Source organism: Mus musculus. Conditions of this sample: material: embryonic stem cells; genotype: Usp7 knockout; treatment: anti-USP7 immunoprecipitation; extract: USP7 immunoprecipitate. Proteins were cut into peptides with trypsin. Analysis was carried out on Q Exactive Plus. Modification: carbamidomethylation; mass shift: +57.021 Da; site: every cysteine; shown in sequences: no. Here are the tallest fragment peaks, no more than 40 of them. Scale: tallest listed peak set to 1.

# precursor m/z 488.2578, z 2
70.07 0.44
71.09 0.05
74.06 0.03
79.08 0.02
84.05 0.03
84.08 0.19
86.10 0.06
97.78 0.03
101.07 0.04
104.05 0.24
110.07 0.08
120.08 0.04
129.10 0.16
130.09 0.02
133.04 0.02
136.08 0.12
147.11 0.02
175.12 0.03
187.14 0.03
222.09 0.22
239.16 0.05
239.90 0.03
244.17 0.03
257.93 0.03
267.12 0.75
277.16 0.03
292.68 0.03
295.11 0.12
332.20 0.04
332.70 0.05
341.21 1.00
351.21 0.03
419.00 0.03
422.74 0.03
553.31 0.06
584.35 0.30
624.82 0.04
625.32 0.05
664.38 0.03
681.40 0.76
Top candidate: MYPPRSPK (good)
Modified residues: none; Formula: C44H70N12O11S; Calculated mass: 974.5008 Da; Share of listed intensity explained: 81%; Cleavages seen: 5 of 7; Protein: Ataxin-2-like protein (Atxn2l, Q7TQH0); Organism: Mus musculus; Order not shown by the fragments: P4-S6
Fragment annotation:
ion	m/z
y1 +K	147.11
y2 +P	244.17
y5 +PRS	584.35
y5^2	292.68
y6 +P	681.40
y6^2	341.21
y7^2 +Y	422.74
b2 +MY	295.11
y1-H2O	129.10
y1-NH3	130.09
y6-NH3	664.38
y6-H2O^2	332.20
y6-NH3^2	332.70
a2	267.12
internal PPR	351.21
immonium P	70.07
immonium K-NH3	84.08
immonium M	104.05
immonium Y	136.08